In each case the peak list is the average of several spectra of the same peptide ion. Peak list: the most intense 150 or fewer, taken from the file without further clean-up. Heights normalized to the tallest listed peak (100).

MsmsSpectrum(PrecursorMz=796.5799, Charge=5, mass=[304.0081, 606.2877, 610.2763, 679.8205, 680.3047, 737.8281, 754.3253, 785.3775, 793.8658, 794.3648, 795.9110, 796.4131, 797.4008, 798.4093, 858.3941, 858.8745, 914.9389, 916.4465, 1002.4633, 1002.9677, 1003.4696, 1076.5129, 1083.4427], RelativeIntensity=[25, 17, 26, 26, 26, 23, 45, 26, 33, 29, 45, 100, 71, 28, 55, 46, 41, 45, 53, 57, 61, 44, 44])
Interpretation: AFDTRPEVKEQVQSMGAEFLELDFKEEAGSGDGYAK (0.90)
Elemental formula: C174H264N44O61S; Calculated monoisotopic mass: 3977.8629 Da; Bond coverage: 10 of 35; From protein: NAD(P) transhydrogenase subunit alpha (pntA, P07001); Location: 193-228; Protein's organism: Escherichia coli; Order not fixed by the main ion series: A1-V8, K9-E18, L22-D23, E26-A28, G29-S30, G31-K36
Peaks accounted for: b18^2+ 2nd isotope at 1003.47, b18^2+ isotope at 1002.97, y16^2+ at 858.39, b18^2+ at 1002.46, y8 at 754.33, b8 at 916.45, y11 at 1083.44, y17^2+ at 914.94, y15^2+ at 793.87, y15^2+ isotope at 794.36, y15-NH3^2+ at 785.38, y13^2+ at 679.82, y6 at 610.28, y7-NH3 at 680.30, y12^2+ at 606.29

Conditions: Sample species: Escherichia coli. Fragmentation method: HCD.